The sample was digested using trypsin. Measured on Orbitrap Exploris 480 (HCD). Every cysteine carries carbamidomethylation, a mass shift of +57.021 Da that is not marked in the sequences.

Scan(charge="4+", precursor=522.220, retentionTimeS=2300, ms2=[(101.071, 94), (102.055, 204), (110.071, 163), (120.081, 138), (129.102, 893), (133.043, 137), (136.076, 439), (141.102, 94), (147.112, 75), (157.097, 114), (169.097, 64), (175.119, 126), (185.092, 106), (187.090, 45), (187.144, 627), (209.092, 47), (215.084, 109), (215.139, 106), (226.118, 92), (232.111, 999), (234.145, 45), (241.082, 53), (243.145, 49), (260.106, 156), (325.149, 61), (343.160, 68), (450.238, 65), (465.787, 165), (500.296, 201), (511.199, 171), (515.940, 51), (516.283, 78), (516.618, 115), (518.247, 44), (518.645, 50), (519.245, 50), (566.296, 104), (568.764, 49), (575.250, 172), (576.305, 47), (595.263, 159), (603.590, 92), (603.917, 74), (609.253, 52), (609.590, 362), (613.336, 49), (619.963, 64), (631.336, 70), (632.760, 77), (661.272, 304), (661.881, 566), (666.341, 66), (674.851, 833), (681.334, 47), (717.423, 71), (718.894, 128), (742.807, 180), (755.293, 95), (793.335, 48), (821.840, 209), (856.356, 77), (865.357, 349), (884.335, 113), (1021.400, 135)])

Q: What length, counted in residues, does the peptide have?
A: 17 residues.

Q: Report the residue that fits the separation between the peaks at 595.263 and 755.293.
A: The two peaks differ by 160.030; this matches cysteine (C) with carbamidomethylation, residue mass 160.031.

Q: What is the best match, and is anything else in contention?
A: CVPSGTYGN[Deamidated]KHQ[Deamidated]CPCYR - high, 98%

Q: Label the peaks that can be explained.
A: 110.071 (immonium H), 133.043 (a1), 136.076 (immonium Y), 157.097 (int. PS-CO), 175.119 (y1), 185.092 (int. PS), 232.111 (a2), 260.106 (b2), 343.160 (int. PSGT), 511.199 (y7++), 575.250 (y8++), 595.263 (y4), 609.590 (y15+++), 632.760 (y9++), 661.272 (y10++), 742.807 (y11++), 755.293 (y5), 793.335 (y12++), 821.840 (y13++), 856.356 (y14-H2O++), 865.357 (y14++), 884.335 (y6), 1021.400 (y7)

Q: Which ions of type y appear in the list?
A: y1, y4, y5, y6, y7, y8, y9, y10, y11, y12, y13, y14 and y15.